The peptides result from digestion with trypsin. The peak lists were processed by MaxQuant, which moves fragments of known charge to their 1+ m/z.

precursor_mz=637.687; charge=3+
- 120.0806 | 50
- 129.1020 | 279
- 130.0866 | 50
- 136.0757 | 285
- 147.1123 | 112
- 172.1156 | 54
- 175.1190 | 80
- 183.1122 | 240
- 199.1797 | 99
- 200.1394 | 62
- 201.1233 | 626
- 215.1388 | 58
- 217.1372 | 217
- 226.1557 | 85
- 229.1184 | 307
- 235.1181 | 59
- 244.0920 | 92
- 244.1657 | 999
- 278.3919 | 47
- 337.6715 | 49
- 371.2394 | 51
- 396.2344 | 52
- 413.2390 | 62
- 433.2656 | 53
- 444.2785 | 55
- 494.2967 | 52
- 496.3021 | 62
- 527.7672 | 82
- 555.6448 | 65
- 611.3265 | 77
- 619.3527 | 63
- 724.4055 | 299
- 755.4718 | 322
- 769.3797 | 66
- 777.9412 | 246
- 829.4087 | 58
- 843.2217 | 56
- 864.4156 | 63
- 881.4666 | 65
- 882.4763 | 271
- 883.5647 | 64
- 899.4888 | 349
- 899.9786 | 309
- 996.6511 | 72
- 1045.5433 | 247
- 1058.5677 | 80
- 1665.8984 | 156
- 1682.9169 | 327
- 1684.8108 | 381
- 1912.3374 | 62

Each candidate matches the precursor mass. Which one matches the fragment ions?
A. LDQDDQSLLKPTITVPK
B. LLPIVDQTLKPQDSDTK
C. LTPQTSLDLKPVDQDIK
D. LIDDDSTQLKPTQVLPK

A (LDQDDQSLLKPTITVPK). b and y ion matches: 10 for A, 2 for B, 3 for C and 3 for D.

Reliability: confident, 99%
Assignments: 129.10: y(1)-18, 130.09: y(1)-17, 147.11: y(1), 201.12: a(2), 215.14: TI internal, 226.16: y(2)-18, 229.12: b(2), 244.09: DQ internal, 244.17: y(2), 413.24: PTIT internal, 444.28: y(4), 755.47: y(7), 777.94: y(14)^2+, 883.56: y(8), 899.49: y(16)^2+, 996.65: y(9), 1665.90: y(15)-17, 1682.92: y(15)